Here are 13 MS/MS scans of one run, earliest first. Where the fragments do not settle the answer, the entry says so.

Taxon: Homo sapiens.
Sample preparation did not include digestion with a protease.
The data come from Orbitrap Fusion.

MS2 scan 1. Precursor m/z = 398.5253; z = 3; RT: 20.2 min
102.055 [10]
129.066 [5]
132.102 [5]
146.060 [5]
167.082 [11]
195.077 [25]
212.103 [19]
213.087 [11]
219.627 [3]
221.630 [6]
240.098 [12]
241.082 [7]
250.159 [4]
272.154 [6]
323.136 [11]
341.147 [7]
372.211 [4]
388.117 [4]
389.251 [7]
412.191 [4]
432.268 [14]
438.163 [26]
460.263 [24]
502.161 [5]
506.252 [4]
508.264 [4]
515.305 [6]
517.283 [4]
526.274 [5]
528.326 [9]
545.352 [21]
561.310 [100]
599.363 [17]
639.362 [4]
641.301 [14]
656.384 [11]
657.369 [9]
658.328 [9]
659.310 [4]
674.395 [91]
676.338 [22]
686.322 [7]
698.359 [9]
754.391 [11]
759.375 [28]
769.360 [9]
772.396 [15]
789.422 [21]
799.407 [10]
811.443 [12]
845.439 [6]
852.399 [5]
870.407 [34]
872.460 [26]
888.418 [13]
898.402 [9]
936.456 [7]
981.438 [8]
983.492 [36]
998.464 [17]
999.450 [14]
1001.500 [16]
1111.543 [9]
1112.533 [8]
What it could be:
- QEM(+15.99)DERRTI - firm
Calculated monoisotopic mass: 1192.5506 Da; Matched intensity: 33%; Observed mass: 1192.554 Da
Explained peaks:
ion	m/z
y5	674.395
y7-CH4SO	872.460
y6	789.422
y4	545.352
b8-CH4SO	998.464
y8-CH4SO	1001.500
y6-NH3	772.396
b2-H2O	240.098
y5-H2O	656.384
immonium E	102.055
y5-NH3	657.369
y4-NH3	528.326
y3	389.251
b2-NH3	241.082
b3-CH4SO	341.147
y7	936.456
b4-H2O	502.161
y1	132.102
b3-NH3	388.117

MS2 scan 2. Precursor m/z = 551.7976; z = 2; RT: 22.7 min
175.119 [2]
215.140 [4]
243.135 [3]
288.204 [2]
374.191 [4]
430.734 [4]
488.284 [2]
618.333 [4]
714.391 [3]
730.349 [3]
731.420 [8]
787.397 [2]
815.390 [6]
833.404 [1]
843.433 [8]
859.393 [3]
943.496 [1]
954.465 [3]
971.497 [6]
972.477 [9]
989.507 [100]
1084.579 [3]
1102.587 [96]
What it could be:
- IEESRAERI - firm
Calculated monoisotopic mass: 1101.5778 Da; Matched intensity: 93%; Observed mass: 1101.581 Da
Explained peaks:
ion	m/z
y8	989.507
prec	1102.587
y8-NH3	972.477
y7-NH3	843.433
y6	731.420
b8	971.497
b7	815.390
y7²⁺	430.734
a2	215.140
y6-NH3	714.391
b8-NH3	954.465
b2	243.135
y4	488.284
y2	288.204
a7	787.397
a8	943.496

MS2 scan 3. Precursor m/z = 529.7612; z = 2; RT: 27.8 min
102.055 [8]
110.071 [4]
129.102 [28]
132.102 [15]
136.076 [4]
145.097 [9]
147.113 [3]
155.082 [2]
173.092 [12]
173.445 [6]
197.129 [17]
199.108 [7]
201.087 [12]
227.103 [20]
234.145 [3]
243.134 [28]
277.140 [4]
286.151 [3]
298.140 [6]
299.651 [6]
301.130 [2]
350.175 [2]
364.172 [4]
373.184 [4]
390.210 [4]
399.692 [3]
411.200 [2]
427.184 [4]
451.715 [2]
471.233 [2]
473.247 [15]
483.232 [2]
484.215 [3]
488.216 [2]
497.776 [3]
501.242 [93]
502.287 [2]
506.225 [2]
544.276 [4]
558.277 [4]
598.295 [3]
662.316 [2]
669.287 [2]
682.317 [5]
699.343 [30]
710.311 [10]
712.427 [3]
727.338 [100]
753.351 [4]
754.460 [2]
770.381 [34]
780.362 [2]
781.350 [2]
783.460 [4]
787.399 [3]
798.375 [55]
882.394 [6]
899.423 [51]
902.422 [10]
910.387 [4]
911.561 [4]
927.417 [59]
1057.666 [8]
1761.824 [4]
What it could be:
- RESQPEAEI - firm
Calculated monoisotopic mass: 1057.5040 Da; Matched intensity: 79%; Observed mass: 1057.508 Da
Explained peaks:
ion	m/z
b6	727.338
b4	501.242
b8	927.417
b7	798.375
a8	899.423
a7	770.381
a6	699.343
y2-H2O	243.134
int. PE	227.103
a4	473.247
y1	132.102
int. EA-CO	173.092
int. EA	201.087
b6-NH3	710.311
immonium E	102.055
int. PE-CO	199.108
int. PEA	298.140
b5²⁺	299.651
b3	373.184
int. PEAE	427.184
b6²⁺	364.172
b8-NH3	910.387
y5	558.277
b5	598.295
b7²⁺	399.692
b4-NH3	484.215
b2	286.151
b7-NH3	781.350
b4-H2O	483.232
b7-H2O	780.362
Likely also present: GVDDKFYSK/2 at m/z 529.76, with y1 147.113, y2 234.145, y4 544.276, b6 662.316, y6 787.399, y7 902.422

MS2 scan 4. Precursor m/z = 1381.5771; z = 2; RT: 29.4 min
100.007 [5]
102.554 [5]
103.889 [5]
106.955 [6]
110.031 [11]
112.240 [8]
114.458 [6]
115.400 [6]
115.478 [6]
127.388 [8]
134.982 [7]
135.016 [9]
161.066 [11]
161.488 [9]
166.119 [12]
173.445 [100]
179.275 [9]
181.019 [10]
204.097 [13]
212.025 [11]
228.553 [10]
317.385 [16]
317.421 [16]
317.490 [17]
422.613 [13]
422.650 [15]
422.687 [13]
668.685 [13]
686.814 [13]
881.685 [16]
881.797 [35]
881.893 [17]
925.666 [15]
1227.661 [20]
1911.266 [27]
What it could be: no peptide assigned
Observed mass: 2761.140 Da

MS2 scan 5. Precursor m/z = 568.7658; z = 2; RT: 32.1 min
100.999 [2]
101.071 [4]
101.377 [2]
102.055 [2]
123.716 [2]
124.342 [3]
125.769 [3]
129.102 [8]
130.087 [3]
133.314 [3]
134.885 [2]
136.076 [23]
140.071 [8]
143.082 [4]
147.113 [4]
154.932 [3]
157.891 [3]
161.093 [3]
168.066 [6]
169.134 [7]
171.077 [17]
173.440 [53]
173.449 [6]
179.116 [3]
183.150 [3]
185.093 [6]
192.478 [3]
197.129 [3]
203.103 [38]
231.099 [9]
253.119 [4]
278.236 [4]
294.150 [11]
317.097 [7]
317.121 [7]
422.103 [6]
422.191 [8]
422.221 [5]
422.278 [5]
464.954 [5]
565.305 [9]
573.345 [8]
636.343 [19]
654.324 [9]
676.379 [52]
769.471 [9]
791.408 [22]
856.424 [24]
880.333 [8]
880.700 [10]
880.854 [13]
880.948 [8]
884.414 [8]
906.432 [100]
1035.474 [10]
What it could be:
- TEDDGRPIYA - firm
Calculated monoisotopic mass: 1135.5146 Da; Matched intensity: 48%; Observed mass: 1135.517 Da
Explained peaks:
ion	m/z
y8	906.432
y6	676.379
a2	203.103
a8	856.424
immonium Y	136.076
y7	791.408
y9	1035.474
b2	231.099
b8	884.414
y2	253.119
immonium E	102.055

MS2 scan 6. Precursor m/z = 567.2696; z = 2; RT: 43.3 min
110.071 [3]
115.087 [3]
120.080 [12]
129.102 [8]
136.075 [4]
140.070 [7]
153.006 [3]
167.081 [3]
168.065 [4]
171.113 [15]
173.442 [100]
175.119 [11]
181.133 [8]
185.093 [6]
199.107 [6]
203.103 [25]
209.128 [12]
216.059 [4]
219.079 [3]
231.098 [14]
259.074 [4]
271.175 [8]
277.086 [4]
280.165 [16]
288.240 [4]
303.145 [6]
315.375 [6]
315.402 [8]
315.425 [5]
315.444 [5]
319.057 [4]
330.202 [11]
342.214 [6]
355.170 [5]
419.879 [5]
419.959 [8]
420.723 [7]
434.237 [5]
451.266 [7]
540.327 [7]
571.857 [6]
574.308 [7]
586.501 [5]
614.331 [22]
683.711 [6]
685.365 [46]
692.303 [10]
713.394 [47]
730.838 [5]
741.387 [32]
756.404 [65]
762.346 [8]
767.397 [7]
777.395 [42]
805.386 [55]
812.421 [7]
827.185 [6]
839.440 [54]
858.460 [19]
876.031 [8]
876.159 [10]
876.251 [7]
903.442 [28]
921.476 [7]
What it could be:
- TEM(+15.99)AAYRLY - good
Calculated monoisotopic mass: 1132.5223 Da; Matched intensity: 30%; Observed mass: 1132.525 Da
Explained peaks:
ion	m/z
y6	756.404
y7-CH4SO	839.440
y5	685.365
y7	903.442
a2	203.103
y4	614.331
b2	231.098
y3	451.266
y3-NH3	434.237
immonium Y	136.075

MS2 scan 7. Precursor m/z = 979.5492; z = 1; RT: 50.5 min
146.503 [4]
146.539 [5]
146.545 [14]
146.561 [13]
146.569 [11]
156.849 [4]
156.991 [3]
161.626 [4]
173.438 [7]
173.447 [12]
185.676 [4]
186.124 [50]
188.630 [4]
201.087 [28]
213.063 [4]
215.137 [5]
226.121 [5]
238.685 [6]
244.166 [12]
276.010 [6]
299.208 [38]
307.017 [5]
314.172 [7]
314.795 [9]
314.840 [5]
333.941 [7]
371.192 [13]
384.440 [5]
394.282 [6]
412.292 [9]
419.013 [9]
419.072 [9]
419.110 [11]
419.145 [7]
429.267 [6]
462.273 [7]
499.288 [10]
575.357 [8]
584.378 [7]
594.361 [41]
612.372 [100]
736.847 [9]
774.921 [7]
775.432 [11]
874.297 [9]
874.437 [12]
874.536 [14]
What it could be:
- AELGKLYSV - firm
Calculated monoisotopic mass: 978.5386 Da; Matched intensity: 47%; Observed mass: 978.542 Da
Explained peaks:
ion	m/z
b6	612.372
b6-H2O	594.361
int. LGK	299.208
b2	201.087
b4	371.192
b7	775.432
b5	499.288
int. LGKL	412.292
a6	584.378
int. GKLY	462.273
b3	314.172

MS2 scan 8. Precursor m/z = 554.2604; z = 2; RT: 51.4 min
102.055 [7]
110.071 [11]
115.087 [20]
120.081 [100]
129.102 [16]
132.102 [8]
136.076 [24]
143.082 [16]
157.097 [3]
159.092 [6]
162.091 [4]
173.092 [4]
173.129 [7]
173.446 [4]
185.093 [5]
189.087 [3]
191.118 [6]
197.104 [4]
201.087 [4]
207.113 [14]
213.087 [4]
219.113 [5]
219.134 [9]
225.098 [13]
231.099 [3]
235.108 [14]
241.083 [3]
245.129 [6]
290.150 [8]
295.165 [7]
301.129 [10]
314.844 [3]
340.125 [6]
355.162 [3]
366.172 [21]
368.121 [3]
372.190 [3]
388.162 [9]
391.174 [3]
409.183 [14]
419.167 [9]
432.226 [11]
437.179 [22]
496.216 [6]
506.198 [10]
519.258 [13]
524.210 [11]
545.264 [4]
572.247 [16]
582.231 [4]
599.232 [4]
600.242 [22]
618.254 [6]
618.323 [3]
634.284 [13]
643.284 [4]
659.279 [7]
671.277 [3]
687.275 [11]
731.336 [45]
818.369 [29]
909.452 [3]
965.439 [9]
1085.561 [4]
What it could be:
- AAFSPDSHYL - firm
Calculated monoisotopic mass: 1106.5033 Da; Matched intensity: 69%; Observed mass: 1106.506 Da
Explained peaks:
ion	m/z
immonium F	120.081
y6	731.336
y7	818.369
immonium Y	136.076
int. PDSH	437.179
int. PDSHY	600.242
y6²⁺	366.172
a2	115.087
b2	143.082
int. FS-CO	207.113
int. FS	235.108
y5	634.284
int. SH	225.098
y4	519.258
immonium H	110.071
y3	432.226
int. HY	301.129
int. SHY	388.162
y8	965.439
b3	290.150
y1	132.102
y2	295.165
int. DSH	340.125
int. AF-CO	191.118
int. AF	219.113
int. SP	185.093
int. SH-CO	197.104
int. PD	213.087
int. SP-CO	157.097

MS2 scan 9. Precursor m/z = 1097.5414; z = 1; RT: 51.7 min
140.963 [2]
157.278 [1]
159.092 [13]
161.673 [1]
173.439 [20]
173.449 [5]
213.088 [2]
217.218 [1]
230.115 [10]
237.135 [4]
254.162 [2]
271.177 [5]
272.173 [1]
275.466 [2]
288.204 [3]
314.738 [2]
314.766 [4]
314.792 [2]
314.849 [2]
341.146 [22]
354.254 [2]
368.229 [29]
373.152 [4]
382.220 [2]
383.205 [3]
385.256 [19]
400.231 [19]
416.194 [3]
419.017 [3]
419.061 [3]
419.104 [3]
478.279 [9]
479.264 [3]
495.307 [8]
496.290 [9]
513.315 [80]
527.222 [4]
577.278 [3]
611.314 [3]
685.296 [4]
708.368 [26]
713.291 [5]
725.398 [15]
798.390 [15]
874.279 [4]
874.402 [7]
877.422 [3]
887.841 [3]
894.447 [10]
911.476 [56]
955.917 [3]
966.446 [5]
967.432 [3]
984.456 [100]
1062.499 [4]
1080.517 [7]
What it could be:
- GEWPDQPRI - firm
Calculated monoisotopic mass: 1096.5302 Da; Matched intensity: 51%; Observed mass: 1096.534 Da
Explained peaks:
ion	m/z
y4	513.315
y7	911.476
y6-NH3	708.368
int. PDQ	341.146
y3	385.256
y6	725.398
immonium W	159.092
y7-NH3	894.447
y4-NH3	496.290
y4-H2O	495.307
prec-NH3	1080.517
b8	966.446
b6	713.291
a6	685.296
b3	373.152
y5-NH3	611.314
y2	288.204
int. PD	213.088
int. QPR	382.220
int. PR	254.162

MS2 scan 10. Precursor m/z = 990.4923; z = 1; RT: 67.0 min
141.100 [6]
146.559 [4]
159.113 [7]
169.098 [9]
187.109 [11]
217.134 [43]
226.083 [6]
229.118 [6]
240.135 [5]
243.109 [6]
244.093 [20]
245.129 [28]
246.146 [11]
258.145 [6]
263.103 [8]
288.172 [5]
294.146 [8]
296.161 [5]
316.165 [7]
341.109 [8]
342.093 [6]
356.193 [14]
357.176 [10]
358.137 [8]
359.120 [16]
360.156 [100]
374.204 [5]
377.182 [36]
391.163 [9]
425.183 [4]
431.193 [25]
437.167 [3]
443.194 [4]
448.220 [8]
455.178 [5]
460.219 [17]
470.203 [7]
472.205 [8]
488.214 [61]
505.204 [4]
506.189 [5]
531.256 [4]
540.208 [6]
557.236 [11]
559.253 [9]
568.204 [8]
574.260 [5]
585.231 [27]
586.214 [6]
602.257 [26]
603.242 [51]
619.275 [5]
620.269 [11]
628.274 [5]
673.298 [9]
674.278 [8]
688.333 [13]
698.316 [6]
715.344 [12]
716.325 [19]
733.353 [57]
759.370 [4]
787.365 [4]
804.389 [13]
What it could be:
- SVAPFDQNL - firm
Calculated monoisotopic mass: 989.4818 Da; Matched intensity: 19%; Observed mass: 989.485 Da
Explained peaks:
ion	m/z
y6	733.353
y6-NH3	716.325
y3-H2O	356.193
y7	804.389
y6-H2O	715.344
b2	187.109
y2	246.146
y4-NH3	472.205
a2	159.113
b3	258.145
y3	374.204
y5-NH3	619.275
y7-NH3	787.365

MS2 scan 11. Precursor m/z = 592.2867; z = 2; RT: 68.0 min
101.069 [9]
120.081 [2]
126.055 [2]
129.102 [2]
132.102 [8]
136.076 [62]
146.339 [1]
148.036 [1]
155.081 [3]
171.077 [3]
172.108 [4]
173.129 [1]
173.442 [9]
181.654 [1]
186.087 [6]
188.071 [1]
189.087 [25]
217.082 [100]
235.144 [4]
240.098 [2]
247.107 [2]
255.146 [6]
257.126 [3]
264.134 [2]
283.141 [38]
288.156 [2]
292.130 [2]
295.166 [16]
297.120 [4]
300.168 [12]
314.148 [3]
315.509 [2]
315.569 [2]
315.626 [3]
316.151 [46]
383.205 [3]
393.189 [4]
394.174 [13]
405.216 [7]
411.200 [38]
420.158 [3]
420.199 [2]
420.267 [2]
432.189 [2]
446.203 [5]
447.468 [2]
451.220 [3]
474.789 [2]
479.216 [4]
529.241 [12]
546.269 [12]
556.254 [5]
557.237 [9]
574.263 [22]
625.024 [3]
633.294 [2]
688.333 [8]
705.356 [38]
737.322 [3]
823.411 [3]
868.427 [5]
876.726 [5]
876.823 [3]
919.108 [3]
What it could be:
- SEVYPGQQYL - firm
Calculated monoisotopic mass: 1182.5557 Da; Matched intensity: 73%; Observed mass: 1182.559 Da
Explained peaks:
ion	m/z
b2	217.082
immonium Y	136.076
b3	316.151
y6	705.356
int. PGQQ	411.200
int. PGQ	283.141
a2	189.087
int. PGQQY	574.263
y2	295.166
y1	132.102
y6-NH3	688.333
y3-H2O	405.216
int. GQ	186.087
int. YPGQ	446.203
y7	868.427
b4	479.216
int. QQ	257.126
int. GQQ	314.148
int. PG	155.081
a4	451.220
b6	633.294
a3	288.156
int. QY	292.130
int. QY-CO	264.134

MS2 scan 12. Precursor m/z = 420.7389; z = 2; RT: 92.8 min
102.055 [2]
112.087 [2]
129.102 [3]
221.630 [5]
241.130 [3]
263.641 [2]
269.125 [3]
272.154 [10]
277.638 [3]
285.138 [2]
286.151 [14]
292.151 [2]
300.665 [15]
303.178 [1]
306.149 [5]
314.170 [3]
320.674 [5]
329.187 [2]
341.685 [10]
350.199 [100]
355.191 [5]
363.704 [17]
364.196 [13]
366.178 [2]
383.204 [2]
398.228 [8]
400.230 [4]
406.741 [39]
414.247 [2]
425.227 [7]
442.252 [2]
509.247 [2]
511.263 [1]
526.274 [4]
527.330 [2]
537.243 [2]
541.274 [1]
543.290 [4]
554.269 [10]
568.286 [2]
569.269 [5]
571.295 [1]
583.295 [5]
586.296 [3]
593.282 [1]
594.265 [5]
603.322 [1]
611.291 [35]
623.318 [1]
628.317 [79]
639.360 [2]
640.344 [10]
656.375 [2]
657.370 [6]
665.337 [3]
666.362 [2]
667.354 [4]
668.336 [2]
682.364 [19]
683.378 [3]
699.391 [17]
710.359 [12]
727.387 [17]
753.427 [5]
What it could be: none found
Observed mass: 839.463 Da

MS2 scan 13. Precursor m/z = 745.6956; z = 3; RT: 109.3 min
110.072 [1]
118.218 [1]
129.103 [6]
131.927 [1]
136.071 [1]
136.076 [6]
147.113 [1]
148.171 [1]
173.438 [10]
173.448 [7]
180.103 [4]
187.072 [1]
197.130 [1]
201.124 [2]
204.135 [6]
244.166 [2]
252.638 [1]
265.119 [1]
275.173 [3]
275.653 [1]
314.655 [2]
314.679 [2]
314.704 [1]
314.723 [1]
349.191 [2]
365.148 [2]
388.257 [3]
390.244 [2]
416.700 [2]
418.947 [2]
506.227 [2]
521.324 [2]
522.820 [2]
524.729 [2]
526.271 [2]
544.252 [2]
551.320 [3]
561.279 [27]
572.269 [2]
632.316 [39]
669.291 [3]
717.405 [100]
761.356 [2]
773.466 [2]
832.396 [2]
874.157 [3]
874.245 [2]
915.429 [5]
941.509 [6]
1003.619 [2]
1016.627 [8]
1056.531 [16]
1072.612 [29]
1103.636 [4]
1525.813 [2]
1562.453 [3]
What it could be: no reliable match
Observed mass: 2234.065 Da